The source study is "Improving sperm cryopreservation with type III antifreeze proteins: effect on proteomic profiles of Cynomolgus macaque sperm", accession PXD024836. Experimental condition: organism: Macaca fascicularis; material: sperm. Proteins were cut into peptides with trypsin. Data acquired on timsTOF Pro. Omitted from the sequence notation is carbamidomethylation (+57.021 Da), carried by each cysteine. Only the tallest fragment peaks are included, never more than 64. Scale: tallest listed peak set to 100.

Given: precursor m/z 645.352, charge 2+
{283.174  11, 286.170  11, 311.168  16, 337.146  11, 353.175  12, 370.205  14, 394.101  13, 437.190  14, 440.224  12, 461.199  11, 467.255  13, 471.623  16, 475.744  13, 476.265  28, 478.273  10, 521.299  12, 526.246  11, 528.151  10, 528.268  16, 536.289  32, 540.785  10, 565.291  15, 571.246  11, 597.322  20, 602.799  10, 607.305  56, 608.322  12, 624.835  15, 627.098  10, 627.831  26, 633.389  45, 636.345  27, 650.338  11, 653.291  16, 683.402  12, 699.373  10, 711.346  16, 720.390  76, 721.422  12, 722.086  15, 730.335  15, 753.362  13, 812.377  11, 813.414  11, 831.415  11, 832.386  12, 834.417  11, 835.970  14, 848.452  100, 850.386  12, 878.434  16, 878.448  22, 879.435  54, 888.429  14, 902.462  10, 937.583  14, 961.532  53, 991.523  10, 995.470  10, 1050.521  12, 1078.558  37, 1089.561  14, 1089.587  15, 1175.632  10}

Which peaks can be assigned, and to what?
476.265 is y4, 607.305 is y5 +M, 720.390 is y6 +L, 848.452 is y7 +Q, 961.532 is y8 +L, 1089.587 is y9 +Q, 683.402 is b6, 831.415 is y7-NH3, 536.289 is y9-H2O++, 311.168 is b3-H2O, 636.345 is parent-H2O++, 370.205 is int(QLQ), 461.199 is int(LMDT)

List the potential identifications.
{"VTQLQLMDTIK": 0.99}